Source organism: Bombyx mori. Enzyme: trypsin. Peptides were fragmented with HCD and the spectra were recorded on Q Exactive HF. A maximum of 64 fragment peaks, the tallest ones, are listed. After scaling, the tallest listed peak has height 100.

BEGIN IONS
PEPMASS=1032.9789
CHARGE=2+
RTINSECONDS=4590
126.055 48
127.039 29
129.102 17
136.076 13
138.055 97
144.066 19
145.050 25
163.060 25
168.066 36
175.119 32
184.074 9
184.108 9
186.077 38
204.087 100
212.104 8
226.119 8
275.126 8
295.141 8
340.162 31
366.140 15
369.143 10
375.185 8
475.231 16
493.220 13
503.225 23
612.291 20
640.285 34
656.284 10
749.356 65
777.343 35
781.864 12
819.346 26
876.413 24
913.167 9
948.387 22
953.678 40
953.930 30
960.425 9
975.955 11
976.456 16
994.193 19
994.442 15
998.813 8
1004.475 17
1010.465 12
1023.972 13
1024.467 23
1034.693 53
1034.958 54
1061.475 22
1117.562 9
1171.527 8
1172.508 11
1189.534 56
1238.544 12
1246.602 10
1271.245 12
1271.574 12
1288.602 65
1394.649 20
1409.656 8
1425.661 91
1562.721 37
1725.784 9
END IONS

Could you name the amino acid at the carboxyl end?
Residue: arginine (R).

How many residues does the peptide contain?
It has 16 residues.

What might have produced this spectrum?
[+57.0215]-GPQYHHVQIEYYGTC[+57.0215]R
Chance of being right: 85%
Lower-ranked matches: none in contention

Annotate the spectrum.
Y immonium at 136.076, y1 at 175.119, a2 at 184.108, b2 at 212.104, int(PQ) at 226.119, int(HH) at 275.126, b3 at 340.162, a4 at 475.231, y4 at 493.220, b4 at 503.225, a5 at 612.291, b5 at 640.285, y5 at 656.284, b6 at 777.343, y12^2+ at 781.864, y6 at 819.346, b7 at 876.413, y7 at 948.387, y15^2+ at 975.955, y15^2+ iso1 at 976.456, b8 at 1004.475, p-18^2+ at 1023.972, p-17^2+ at 1024.467, y8 at 1061.475, b9 at 1117.562, y9-18 at 1171.527, y9-17 at 1172.508, y9 at 1189.534, b10 at 1246.602, y10-17 at 1271.574, y10 at 1288.602, b11 at 1409.656, y11 at 1425.661, y12 at 1562.721, y13 at 1725.784

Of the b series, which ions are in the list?
b2, b3, b4, b5, b6, b7, b8, b9, b10 and b11.

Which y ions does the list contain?
y1, y4, y5, y6, y7, y8, y9, y10, y11, y12, y13 and y15.